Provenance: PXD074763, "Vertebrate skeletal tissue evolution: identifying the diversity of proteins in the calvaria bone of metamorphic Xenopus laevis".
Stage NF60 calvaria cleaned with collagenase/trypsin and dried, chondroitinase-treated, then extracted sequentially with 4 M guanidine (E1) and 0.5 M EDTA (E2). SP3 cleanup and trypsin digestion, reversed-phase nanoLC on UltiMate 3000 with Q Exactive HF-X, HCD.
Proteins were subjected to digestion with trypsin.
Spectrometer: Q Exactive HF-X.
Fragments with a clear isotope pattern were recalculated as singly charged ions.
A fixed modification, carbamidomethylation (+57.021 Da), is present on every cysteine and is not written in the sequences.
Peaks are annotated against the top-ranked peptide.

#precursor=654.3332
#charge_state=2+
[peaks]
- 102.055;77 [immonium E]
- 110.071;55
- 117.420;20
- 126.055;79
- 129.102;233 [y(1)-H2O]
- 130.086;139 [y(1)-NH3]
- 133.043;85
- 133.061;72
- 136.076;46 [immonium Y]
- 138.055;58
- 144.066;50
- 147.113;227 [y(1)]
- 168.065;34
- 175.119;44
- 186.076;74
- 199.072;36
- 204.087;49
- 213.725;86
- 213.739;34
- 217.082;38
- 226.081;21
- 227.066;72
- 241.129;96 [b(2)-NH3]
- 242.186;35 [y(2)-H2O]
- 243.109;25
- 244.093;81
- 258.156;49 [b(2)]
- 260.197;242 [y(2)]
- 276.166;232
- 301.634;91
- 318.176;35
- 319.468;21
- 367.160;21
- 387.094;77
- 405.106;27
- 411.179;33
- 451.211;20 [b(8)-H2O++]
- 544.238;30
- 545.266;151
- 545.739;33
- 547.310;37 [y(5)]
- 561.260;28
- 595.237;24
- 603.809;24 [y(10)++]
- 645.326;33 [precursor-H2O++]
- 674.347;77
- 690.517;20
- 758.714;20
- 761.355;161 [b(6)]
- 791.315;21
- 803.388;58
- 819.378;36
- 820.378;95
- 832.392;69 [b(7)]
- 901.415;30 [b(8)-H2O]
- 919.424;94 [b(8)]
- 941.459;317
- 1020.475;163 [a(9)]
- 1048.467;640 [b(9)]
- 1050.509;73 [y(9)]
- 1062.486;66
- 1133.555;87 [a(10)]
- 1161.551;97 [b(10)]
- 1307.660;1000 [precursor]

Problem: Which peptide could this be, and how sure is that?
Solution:
- TRPQYDASELK (very high, 99%)

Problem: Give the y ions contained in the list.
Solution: y1, y2, y5, y9 and y10.

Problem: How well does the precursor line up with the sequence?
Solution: The theoretical m/z is 654.3331, which gives an error of +0.1 ppm.

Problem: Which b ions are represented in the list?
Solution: b2, b6, b7, b8, b9 and b10.

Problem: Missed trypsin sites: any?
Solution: No missed cleavages.